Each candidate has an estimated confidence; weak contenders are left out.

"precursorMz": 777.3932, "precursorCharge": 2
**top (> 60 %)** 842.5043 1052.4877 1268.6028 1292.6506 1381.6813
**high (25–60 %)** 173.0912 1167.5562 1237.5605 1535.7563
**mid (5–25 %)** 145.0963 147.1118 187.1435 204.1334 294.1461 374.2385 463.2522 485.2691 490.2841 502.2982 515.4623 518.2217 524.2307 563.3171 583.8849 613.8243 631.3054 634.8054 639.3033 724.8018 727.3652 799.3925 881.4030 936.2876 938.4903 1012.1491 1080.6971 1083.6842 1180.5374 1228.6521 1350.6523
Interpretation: TALTDNSIVDQGLGK + a sodium ion in place of a proton (+21.982 Da) (site open)
Conf.: 90%
Precursor neutral mass: 1552.772 Da
Peak assignments: 145.10 a2, 147.11 y1, 173.09 b2, 204.13 y2, 374.24 y4, 485.27 y5-NH3, 502.30 y5, 634.81 y12²⁺, 639.30 y6, 938.49 y9, 1052.49 b10, 1167.56 y11, 1180.54 b11, 1237.56 b12, 1268.60 y12, 1350.65 b13, 1381.68 y13

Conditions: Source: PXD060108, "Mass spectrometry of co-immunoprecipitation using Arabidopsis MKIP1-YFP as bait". The sample derives from Arabidopsis thaliana. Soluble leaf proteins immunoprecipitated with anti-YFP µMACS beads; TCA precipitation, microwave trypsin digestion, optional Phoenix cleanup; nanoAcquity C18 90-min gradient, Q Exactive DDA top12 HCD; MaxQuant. Sample conditions: strain: Col-0; extract: anti-YFP co-immunoprecipitate. Digested with trypsin. Analysis was carried out on Q Exactive. Peaks come from MaxQuant's processed lists, in which most multiply charged fragments are given as 1+.